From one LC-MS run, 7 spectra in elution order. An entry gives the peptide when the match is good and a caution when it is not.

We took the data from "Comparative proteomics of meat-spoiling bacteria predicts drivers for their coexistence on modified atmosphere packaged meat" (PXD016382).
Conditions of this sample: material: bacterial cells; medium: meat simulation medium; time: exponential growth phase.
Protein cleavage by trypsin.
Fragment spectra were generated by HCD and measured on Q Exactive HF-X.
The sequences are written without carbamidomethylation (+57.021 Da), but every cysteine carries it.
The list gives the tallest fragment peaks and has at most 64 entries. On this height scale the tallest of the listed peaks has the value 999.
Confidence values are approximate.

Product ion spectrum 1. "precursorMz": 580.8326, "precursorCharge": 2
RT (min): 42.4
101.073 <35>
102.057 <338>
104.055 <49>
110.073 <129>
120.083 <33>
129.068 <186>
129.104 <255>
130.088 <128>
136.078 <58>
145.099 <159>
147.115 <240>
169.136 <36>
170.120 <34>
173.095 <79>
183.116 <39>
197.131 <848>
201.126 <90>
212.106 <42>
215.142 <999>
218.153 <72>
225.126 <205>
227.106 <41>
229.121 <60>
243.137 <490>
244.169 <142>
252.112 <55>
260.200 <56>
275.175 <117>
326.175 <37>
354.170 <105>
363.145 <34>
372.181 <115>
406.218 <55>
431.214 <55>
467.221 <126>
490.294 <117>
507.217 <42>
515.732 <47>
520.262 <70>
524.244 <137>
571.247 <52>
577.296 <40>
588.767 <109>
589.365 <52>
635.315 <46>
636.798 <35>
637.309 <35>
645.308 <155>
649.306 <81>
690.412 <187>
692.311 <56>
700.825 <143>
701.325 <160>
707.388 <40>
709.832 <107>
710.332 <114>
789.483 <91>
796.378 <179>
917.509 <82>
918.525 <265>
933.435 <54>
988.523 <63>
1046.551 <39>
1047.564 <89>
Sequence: LEEVTVTELK - 0.99
Mods: none
Error: +14.7 ppm
Species: Carnobacterium divergens
Observed mass: 1159.651 Da
Fragment ions:
101.073 <35> "unknown"
102.057 <338> "Imm-E"
104.055 <49> "unknown"
110.073 <129> "unknown"
120.083 <33> "unknown"
129.068 <186> "unknown"
129.104 <255> "y1-H2O"
130.088 <128> "y1-NH3"
136.078 <58> "unknown"
145.099 <159> "unknown"
147.115 <240> "y1"
169.136 <36> "unknown"
170.120 <34> "unknown"
173.095 <79> "unknown"
183.116 <39> "unknown"
197.131 <848> "unknown"
201.126 <90> "unknown"
212.106 <42> "unknown"
215.142 <999> "a2"
218.153 <72> "unknown"
225.126 <205> "b2-H2O"
227.106 <41> "unknown"
229.121 <60> "unknown"
243.137 <490> "b2"
244.169 <142> "unknown"
252.112 <55> "unknown"
260.200 <56> "y2"
275.175 <117> "unknown"
326.175 <37> "unknown"
354.170 <105> "b3-H2O"
363.145 <34> "unknown"
372.181 <115> "b3"
406.218 <55> "unknown"
431.214 <55> "unknown"
467.221 <126> "unknown"
490.294 <117> "y4"
507.217 <42> "unknown"
515.732 <47> "unknown"
520.262 <70> "unknown"
524.244 <137> "unknown"
571.247 <52> "unknown"
577.296 <40> "unknown"
588.767 <109> "unknown"
589.365 <52> "y5"
635.315 <46> "unknown"
636.798 <35> "unknown"
637.309 <35> "unknown"
645.308 <155> "unknown"
649.306 <81> "unknown"
690.412 <187> "y6"
692.311 <56> "unknown"
700.825 <143> "unknown"
701.325 <160> "unknown"
707.388 <40> "unknown"
709.832 <107> "unknown"
710.332 <114> "unknown"
789.483 <91> "y7"
796.378 <179> "unknown"
917.509 <82> "unknown"
918.525 <265> "y8"
933.435 <54> "unknown"
988.523 <63> "unknown"
1046.551 <39> "unknown"
1047.564 <89> "y9"

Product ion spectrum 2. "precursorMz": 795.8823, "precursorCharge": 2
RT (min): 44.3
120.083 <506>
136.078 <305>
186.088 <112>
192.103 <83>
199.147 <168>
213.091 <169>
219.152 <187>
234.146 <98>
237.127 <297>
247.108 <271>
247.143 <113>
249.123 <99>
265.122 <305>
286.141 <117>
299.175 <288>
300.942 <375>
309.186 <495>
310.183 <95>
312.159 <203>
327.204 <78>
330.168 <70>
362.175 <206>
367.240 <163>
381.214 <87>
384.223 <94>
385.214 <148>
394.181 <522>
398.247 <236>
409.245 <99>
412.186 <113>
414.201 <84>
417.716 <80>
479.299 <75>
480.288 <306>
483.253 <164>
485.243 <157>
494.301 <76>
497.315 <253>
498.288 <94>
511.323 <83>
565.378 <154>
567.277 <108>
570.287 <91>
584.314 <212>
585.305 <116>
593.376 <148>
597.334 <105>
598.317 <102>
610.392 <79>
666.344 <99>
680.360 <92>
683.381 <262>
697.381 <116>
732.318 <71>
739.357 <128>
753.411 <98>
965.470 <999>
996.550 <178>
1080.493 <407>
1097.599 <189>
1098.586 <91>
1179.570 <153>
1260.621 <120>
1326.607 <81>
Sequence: YTFVDPEGGEYVSK - 0.90
Mods: none
Error: +15.8 ppm
Species: Carnobacterium divergens
Observed mass: 1589.750 Da
Fragment ions:
120.083 <506> "Imm-F"
136.078 <305> "Imm-Y"
186.088 <112> "unknown"
192.103 <83> "unknown"
199.147 <168> "unknown"
213.091 <169> "unknown"
219.152 <187> "unknown"
234.146 <98> "y2"
237.127 <297> "a2"
247.108 <271> "b2-H2O"
247.143 <113> "unknown"
249.123 <99> "unknown"
265.122 <305> "b2"
286.141 <117> "unknown"
299.175 <288> "unknown"
300.942 <375> "unknown"
309.186 <495> "unknown"
310.183 <95> "unknown"
312.159 <203> "int(VDP)"
327.204 <78> "unknown"
330.168 <70> "unknown"
362.175 <206> "int(FVD)"
367.240 <163> "unknown"
381.214 <87> "unknown"
384.223 <94> "unknown"
385.214 <148> "unknown"
394.181 <522> "b3-H2O"
398.247 <236> "unknown"
409.245 <99> "unknown"
412.186 <113> "b3"
414.201 <84> "unknown"
417.716 <80> "unknown"
479.299 <75> "unknown"
480.288 <306> "unknown"
483.253 <164> "unknown"
485.243 <157> "unknown"
494.301 <76> "unknown"
497.315 <253> "unknown"
498.288 <94> "unknown"
511.323 <83> "unknown"
565.378 <154> "unknown"
567.277 <108> "unknown"
570.287 <91> "unknown"
584.314 <212> "unknown"
585.305 <116> "unknown"
593.376 <148> "unknown"
597.334 <105> "unknown"
598.317 <102> "unknown"
610.392 <79> "unknown"
666.344 <99> "unknown"
680.360 <92> "unknown"
683.381 <262> "unknown"
697.381 <116> "unknown"
732.318 <71> "unknown"
739.357 <128> "y7"
753.411 <98> "unknown"
965.470 <999> "y9"
996.550 <178> "unknown"
1080.493 <407> "y10"
1097.599 <189> "unknown"
1098.586 <91> "unknown"
1179.570 <153> "y11"
1260.621 <120> "unknown"
1326.607 <81> "y12"

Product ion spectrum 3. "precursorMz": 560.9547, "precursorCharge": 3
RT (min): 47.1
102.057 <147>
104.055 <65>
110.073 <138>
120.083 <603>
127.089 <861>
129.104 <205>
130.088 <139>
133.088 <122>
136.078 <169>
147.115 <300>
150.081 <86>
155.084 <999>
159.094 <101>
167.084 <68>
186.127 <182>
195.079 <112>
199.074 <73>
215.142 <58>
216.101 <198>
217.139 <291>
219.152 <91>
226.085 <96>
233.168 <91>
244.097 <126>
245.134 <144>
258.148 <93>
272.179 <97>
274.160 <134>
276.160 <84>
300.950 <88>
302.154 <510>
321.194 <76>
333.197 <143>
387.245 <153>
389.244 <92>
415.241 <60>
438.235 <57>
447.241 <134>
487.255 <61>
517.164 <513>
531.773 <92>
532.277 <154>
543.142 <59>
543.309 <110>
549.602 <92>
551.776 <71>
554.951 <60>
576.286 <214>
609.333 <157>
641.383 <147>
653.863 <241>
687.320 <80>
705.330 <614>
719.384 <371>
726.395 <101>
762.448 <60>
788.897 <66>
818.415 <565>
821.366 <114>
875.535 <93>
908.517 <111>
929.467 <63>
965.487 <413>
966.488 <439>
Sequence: NEMGRLEELGYIEK - 0.90
Mods: none
Error: +13.9 ppm
Species: Carnobacterium divergens
Observed mass: 1679.842 Da
Fragment ions:
102.057 <147> "Imm-E"
104.055 <65> "Imm-M"
110.073 <138> "unknown"
120.083 <603> "unknown"
127.089 <861> "unknown"
129.104 <205> "y1-H2O"
130.088 <139> "y1-NH3"
133.088 <122> "unknown"
136.078 <169> "Imm-Y"
147.115 <300> "y1"
150.081 <86> "unknown"
155.084 <999> "unknown"
159.094 <101> "unknown"
167.084 <68> "unknown"
186.127 <182> "unknown"
195.079 <112> "unknown"
199.074 <73> "unknown"
215.142 <58> "unknown"
216.101 <198> "a2"
217.139 <291> "unknown"
219.152 <91> "unknown"
226.085 <96> "b2-H2O"
233.168 <91> "unknown"
244.097 <126> "b2"
245.134 <144> "unknown"
258.148 <93> "y2-H2O"
272.179 <97> "unknown"
274.160 <134> "unknown"
276.160 <84> "y2"
300.950 <88> "unknown"
302.154 <510> "unknown"
321.194 <76> "unknown"
333.197 <143> "unknown"
387.245 <153> "unknown"
389.244 <92> "y3"
415.241 <60> "unknown"
438.235 <57> "unknown"
447.241 <134> "unknown"
487.255 <61> "unknown"
517.164 <513> "unknown"
531.773 <92> "unknown"
532.277 <154> "unknown"
543.142 <59> "unknown"
543.309 <110> "unknown"
549.602 <92> "unknown"
551.776 <71> "unknown"
554.951 <60> "prec-H2O+++"
576.286 <214> "unknown"
609.333 <157> "y5"
641.383 <147> "unknown"
653.863 <241> "y11++"
687.320 <80> "unknown"
705.330 <614> "unknown"
719.384 <371> "y12++"
726.395 <101> "unknown"
762.448 <60> "unknown"
788.897 <66> "unknown"
818.415 <565> "unknown"
821.366 <114> "unknown"
875.535 <93> "unknown"
908.517 <111> "unknown"
929.467 <63> "unknown"
965.487 <413> "unknown"
966.488 <439> "unknown"
Apparently also in the isolation window: GPFLEENWK (2+), giving b2 155.084, b3 302.154, y2 333.197, b4 415.241, y3 447.241, y4 576.286, y5 705.330, y6 818.415, y7 965.487

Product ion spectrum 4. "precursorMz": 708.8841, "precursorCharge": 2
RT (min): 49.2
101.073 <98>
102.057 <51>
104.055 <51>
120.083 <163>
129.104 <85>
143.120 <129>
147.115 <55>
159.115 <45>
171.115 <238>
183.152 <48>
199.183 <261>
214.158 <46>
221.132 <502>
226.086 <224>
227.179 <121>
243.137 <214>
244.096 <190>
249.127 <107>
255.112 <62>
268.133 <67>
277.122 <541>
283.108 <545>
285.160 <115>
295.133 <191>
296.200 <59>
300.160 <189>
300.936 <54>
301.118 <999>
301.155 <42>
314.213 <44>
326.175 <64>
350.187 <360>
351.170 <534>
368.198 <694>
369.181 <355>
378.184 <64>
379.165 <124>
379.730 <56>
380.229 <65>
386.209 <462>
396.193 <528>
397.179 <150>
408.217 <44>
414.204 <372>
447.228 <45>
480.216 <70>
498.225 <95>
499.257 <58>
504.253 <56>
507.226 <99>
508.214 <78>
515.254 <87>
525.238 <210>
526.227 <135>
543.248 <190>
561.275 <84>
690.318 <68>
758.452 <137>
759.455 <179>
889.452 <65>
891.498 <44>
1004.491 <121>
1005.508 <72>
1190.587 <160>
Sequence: LLSVDTNLGPEMK - 0.90
Mods: none
Error: +14.6 ppm
Observed mass: 1415.754 Da
Fragment ions:
101.073 <98> "unknown"
102.057 <51> "Imm-E"
104.055 <51> "Imm-M"
120.083 <163> "unknown"
129.104 <85> "y1-H2O"
143.120 <129> "unknown"
147.115 <55> "y1"
159.115 <45> "unknown"
171.115 <238> "unknown"
183.152 <48> "unknown"
199.183 <261> "a2"
214.158 <46> "unknown"
221.132 <502> "unknown"
226.086 <224> "unknown"
227.179 <121> "b2"
243.137 <214> "unknown"
244.096 <190> "unknown"
249.127 <107> "unknown"
255.112 <62> "unknown"
268.133 <67> "unknown"
277.122 <541> "unknown"
283.108 <545> "unknown"
285.160 <115> "unknown"
295.133 <191> "unknown"
296.200 <59> "b3-H2O"
300.160 <189> "unknown"
300.936 <54> "unknown"
301.118 <999> "unknown"
301.155 <42> "unknown"
314.213 <44> "b3"
326.175 <64> "unknown"
350.187 <360> "unknown"
351.170 <534> "unknown"
368.198 <694> "unknown"
369.181 <355> "unknown"
378.184 <64> "unknown"
379.165 <124> "unknown"
379.730 <56> "unknown"
380.229 <65> "unknown"
386.209 <462> "unknown"
396.193 <528> "unknown"
397.179 <150> "unknown"
408.217 <44> "unknown"
414.204 <372> "unknown"
447.228 <45> "unknown"
480.216 <70> "unknown"
498.225 <95> "unknown"
499.257 <58> "unknown"
504.253 <56> "y4"
507.226 <99> "unknown"
508.214 <78> "unknown"
515.254 <87> "unknown"
525.238 <210> "unknown"
526.227 <135> "unknown"
543.248 <190> "unknown"
561.275 <84> "y5"
690.318 <68> "unknown"
758.452 <137> "unknown"
759.455 <179> "unknown"
889.452 <65> "y8"
891.498 <44> "unknown"
1004.491 <121> "y9"
1005.508 <72> "unknown"
1190.587 <160> "y11"

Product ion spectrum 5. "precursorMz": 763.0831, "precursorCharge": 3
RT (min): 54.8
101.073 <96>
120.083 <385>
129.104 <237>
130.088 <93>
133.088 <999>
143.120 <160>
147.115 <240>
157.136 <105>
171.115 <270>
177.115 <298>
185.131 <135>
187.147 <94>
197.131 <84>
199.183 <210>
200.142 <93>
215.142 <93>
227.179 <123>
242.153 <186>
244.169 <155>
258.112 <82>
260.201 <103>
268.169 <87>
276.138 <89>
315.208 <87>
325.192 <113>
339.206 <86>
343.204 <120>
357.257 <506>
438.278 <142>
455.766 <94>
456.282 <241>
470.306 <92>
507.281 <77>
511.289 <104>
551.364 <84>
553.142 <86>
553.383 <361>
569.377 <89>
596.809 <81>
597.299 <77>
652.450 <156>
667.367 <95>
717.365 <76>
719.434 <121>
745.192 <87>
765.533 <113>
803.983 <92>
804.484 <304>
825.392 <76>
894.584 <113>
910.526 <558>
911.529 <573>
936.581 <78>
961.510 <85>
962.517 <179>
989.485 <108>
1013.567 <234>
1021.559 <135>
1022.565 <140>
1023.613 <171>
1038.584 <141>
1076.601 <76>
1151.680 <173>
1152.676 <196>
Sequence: AKQAEEQGFFQEEIVPVPLK - 0.90
Mods: none
Error: +16.5 ppm
Species: Carnobacterium divergens
Observed mass: 2286.227 Da
Fragment ions:
101.073 <96> "Imm-Q"
120.083 <385> "Imm-F"
129.104 <237> "y1-H2O"
130.088 <93> "y1-NH3"
133.088 <999> "unknown"
143.120 <160> "unknown"
147.115 <240> "y1"
157.136 <105> "unknown"
171.115 <270> "unknown"
177.115 <298> "unknown"
185.131 <135> "unknown"
187.147 <94> "unknown"
197.131 <84> "unknown"
199.183 <210> "unknown"
200.142 <93> "b2"
215.142 <93> "unknown"
227.179 <123> "unknown"
242.153 <186> "unknown"
244.169 <155> "unknown"
258.112 <82> "unknown"
260.201 <103> "y2"
268.169 <87> "unknown"
276.138 <89> "unknown"
315.208 <87> "unknown"
325.192 <113> "unknown"
339.206 <86> "unknown"
343.204 <120> "unknown"
357.257 <506> "y3"
438.278 <142> "unknown"
455.766 <94> "unknown"
456.282 <241> "unknown"
470.306 <92> "unknown"
507.281 <77> "unknown"
511.289 <104> "unknown"
551.364 <84> "unknown"
553.142 <86> "unknown"
553.383 <361> "y5"
569.377 <89> "unknown"
596.809 <81> "unknown"
597.299 <77> "unknown"
652.450 <156> "y6"
667.367 <95> "unknown"
717.365 <76> "unknown"
719.434 <121> "unknown"
745.192 <87> "unknown"
765.533 <113> "y7"
803.983 <92> "unknown"
804.484 <304> "unknown"
825.392 <76> "b8-NH3"
894.584 <113> "y8"
910.526 <558> "unknown"
911.529 <573> "unknown"
936.581 <78> "unknown"
961.510 <85> "unknown"
962.517 <179> "unknown"
989.485 <108> "b9"
1013.567 <234> "unknown"
1021.559 <135> "unknown"
1022.565 <140> "unknown"
1023.613 <171> "y9"
1038.584 <141> "unknown"
1076.601 <76> "unknown"
1151.680 <173> "y10"
1152.676 <196> "y10 M+1"

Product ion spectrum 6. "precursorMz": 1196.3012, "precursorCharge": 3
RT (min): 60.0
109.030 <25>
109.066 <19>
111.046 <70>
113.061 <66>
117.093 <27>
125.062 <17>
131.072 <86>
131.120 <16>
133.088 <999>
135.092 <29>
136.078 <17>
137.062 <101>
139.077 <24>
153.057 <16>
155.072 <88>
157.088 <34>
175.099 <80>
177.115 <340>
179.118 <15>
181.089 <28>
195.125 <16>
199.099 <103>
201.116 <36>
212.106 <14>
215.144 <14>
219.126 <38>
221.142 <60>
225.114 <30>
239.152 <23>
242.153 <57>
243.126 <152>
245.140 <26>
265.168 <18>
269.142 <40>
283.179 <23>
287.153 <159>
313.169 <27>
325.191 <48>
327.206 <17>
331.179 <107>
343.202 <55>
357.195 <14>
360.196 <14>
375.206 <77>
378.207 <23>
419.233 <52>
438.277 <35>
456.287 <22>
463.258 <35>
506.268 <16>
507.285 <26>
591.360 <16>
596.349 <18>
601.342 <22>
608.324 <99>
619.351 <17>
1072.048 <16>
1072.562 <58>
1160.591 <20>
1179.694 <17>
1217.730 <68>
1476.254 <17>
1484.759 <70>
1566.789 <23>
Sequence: LQTLYPNATLVETPSNESGILCLPYHTQWIK - 0.60 / another sequence or form - 0.40
Observed mass: 3585.882 Da
Fragment ions:
109.030 <25> "unknown"
109.066 <19> "unknown"
111.046 <70> "unknown"
113.061 <66> "unknown"
117.093 <27> "unknown"
125.062 <17> "unknown"
131.072 <86> "unknown"
131.120 <16> "unknown"
133.088 <999> "unknown"
135.092 <29> "unknown"
136.078 <17> "Imm-Y"
137.062 <101> "unknown"
139.077 <24> "unknown"
153.057 <16> "unknown"
155.072 <88> "unknown"
157.088 <34> "unknown"
175.099 <80> "unknown"
177.115 <340> "unknown"
179.118 <15> "unknown"
181.089 <28> "unknown"
195.125 <16> "unknown"
199.099 <103> "unknown"
201.116 <36> "unknown"
212.106 <14> "unknown"
215.144 <14> "unknown"
219.126 <38> "unknown"
221.142 <60> "unknown"
225.114 <30> "unknown"
239.152 <23> "unknown"
242.153 <57> "b2"
243.126 <152> "unknown"
245.140 <26> "unknown"
265.168 <18> "unknown"
269.142 <40> "unknown"
283.179 <23> "unknown"
287.153 <159> "unknown"
313.169 <27> "unknown"
325.191 <48> "b3-H2O"
327.206 <17> "unknown"
331.179 <107> "unknown"
343.202 <55> "b3"
357.195 <14> "unknown"
360.196 <14> "unknown"
375.206 <77> "unknown"
378.207 <23> "unknown"
419.233 <52> "unknown"
438.277 <35> "b4-H2O"
456.287 <22> "b4"
463.258 <35> "unknown"
506.268 <16> "unknown"
507.285 <26> "unknown"
591.360 <16> "a5"
596.349 <18> "unknown"
601.342 <22> "b5-H2O"
608.324 <99> "unknown"
619.351 <17> "b5"
1072.048 <16> "y18++"
1072.562 <58> "y8"
1160.591 <20> "unknown"
1179.694 <17> "unknown"
1217.730 <68> "unknown"
1476.254 <17> "y26-NH3++"
1484.759 <70> "y26++"
1566.789 <23> "unknown"

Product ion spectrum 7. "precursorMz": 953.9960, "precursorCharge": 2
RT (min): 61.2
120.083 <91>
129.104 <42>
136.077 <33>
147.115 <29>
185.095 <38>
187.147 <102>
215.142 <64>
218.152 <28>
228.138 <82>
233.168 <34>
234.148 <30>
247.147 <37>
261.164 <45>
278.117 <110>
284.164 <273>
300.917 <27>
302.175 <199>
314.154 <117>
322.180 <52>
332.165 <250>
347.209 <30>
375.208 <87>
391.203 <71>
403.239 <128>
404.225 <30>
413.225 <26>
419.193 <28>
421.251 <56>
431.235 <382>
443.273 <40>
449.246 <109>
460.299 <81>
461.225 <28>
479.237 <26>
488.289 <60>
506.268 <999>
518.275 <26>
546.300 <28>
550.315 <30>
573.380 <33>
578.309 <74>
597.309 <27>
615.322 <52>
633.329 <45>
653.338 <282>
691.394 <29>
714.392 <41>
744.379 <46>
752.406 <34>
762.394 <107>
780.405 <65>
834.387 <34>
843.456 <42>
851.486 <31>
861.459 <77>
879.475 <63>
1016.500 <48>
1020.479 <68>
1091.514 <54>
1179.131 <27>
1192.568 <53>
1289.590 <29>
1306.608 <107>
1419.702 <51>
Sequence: GGIFLLNTAWDDEQLSK - 0.90
Mods: none
Error: +15.8 ppm
Species: Carnobacterium divergens
Observed mass: 1905.977 Da
Fragment ions:
120.083 <91> "Imm-F"
129.104 <42> "y1-H2O"
136.077 <33> "unknown"
147.115 <29> "y1"
185.095 <38> "unknown"
187.147 <102> "unknown"
215.142 <64> "unknown"
218.152 <28> "unknown"
228.138 <82> "b3"
233.168 <34> "unknown"
234.148 <30> "y2"
247.147 <37> "unknown"
261.164 <45> "unknown"
278.117 <110> "unknown"
284.164 <273> "unknown"
300.917 <27> "unknown"
302.175 <199> "unknown"
314.154 <117> "unknown"
322.180 <52> "unknown"
332.165 <250> "unknown"
347.209 <30> "a4"
375.208 <87> "b4"
391.203 <71> "unknown"
403.239 <128> "unknown"
404.225 <30> "unknown"
413.225 <26> "unknown"
419.193 <28> "unknown"
421.251 <56> "unknown"
431.235 <382> "unknown"
443.273 <40> "unknown"
449.246 <109> "unknown"
460.299 <81> "a5"
461.225 <28> "unknown"
479.237 <26> "unknown"
488.289 <60> "b5"
506.268 <999> "unknown"
518.275 <26> "unknown"
546.300 <28> "unknown"
550.315 <30> "unknown"
573.380 <33> "unknown"
578.309 <74> "unknown"
597.309 <27> "unknown"
615.322 <52> "unknown"
633.329 <45> "unknown"
653.338 <282> "unknown"
691.394 <29> "unknown"
714.392 <41> "unknown"
744.379 <46> "unknown"
752.406 <34> "unknown"
762.394 <107> "unknown"
780.405 <65> "unknown"
834.387 <34> "y7"
843.456 <42> "unknown"
851.486 <31> "unknown"
861.459 <77> "unknown"
879.475 <63> "unknown"
1016.500 <48> "unknown"
1020.479 <68> "y8"
1091.514 <54> "y9"
1179.131 <27> "unknown"
1192.568 <53> "y10"
1289.590 <29> "y11-NH3"
1306.608 <107> "y11"
1419.702 <51> "y12"